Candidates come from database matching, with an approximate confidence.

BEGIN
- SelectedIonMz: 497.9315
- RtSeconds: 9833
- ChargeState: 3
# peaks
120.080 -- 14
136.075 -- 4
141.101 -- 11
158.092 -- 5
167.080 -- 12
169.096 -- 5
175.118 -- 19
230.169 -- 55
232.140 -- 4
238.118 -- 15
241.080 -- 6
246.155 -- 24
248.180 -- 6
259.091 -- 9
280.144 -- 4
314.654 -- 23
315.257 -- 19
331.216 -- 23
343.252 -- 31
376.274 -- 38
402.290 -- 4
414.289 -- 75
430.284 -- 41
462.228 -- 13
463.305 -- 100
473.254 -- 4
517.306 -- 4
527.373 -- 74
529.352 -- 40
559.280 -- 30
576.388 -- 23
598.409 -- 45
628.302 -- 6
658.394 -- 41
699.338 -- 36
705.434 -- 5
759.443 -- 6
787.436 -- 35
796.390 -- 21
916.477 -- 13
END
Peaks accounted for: 414.289 [b(2)+], 527.373 [b(3)+], 230.169 [cleaved tag], 598.409 [b(4)+], 699.338 [y(7)-H3PO4+], 343.252 [b(1)+], 559.280 [y(5)+], 246.155 [y(2)+], 314.654 [y(6)-H3PO4++], 796.390 [y(8)-H3PO4+], 175.118 [y(1)+], 315.257 [a(1)+], 462.228 [y(4)+], 141.101 [internal AP-CO], 628.302 [y(6)-H3PO4+], 158.092 [y(1)-NH3+], 169.096 [internal AP], 280.144 [y(5)++]
Rank 1: [TMT6plex]-LALAPAS[Phospho]PSEAR
Chance of being right: 99%
Mods: a TMT 6/10/11-plex tag on the N-terminus and phosphorylation on S7 | Theoretical neutral mass: 1490.7697 Da | Mass error: +2.0 ppm | Explained intensity: 53% | Backbone bonds with an ion: 8 of 11
Likely also present: [TMT6plex]-TVVEEELSK[TMT6plex], 3+, precursor 497.96. Ions: 376.274 [y(1)+], 430.284 [b(2)+], 463.305 [y(2)+], 529.352 [b(3)+], 576.388 [y(3)+], 658.394 [b(4)+], 705.434 [y(4)+], 787.436 [b(5)+], 916.477 [b(6)+]

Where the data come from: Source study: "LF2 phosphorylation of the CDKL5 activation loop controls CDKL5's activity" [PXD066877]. The sample comes from Chlamydomonas reinhardtii. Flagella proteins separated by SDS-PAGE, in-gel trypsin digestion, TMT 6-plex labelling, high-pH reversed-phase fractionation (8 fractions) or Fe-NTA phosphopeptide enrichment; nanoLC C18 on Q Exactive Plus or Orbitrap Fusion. The digesting enzyme was trypsin. Fragmented using HCD.